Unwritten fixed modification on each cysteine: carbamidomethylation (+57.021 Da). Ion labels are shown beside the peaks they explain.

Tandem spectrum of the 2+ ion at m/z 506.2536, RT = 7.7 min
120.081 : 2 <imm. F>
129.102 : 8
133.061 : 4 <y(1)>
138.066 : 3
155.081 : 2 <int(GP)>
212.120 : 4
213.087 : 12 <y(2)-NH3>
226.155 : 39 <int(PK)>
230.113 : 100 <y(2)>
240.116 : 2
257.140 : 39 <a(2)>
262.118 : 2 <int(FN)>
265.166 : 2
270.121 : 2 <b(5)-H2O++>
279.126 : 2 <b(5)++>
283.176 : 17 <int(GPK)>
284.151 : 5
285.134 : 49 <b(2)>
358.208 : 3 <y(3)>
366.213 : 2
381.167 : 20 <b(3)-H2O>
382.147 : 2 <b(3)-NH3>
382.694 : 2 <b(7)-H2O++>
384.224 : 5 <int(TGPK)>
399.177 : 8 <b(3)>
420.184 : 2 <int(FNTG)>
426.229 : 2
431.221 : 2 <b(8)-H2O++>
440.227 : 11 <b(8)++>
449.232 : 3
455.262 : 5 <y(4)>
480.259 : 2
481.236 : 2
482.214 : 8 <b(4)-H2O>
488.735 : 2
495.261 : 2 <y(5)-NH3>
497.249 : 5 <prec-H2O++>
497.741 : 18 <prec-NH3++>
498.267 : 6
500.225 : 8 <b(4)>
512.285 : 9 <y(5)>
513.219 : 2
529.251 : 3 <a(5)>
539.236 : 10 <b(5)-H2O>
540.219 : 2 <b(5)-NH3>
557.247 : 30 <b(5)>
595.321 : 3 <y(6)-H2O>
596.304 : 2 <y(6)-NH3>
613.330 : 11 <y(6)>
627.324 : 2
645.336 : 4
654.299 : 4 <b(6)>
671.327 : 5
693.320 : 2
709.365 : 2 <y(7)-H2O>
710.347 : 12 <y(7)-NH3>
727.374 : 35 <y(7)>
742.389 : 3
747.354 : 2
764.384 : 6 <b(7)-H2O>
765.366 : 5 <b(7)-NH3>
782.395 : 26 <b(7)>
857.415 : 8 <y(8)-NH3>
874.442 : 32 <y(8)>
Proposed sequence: HFNTGPKPN (99%)
Modified residues: none
Molecular formula: C45H66N14O13
Precursor mass error: -0.7 ppm
Share of listed intensity explained: 90%
Protein: Serine/threonine-protein kinase DCLK1 (DCLK1, O15075)
Location: 668-676
Organism: Homo sapiens
Cleavage: one end was not made by the enzyme

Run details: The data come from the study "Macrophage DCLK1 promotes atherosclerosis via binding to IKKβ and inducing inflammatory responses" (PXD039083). The sample derives from Homo sapiens. The protease used was trypsin. Which instrument and fragmentation? Q Exactive Plus and HCD.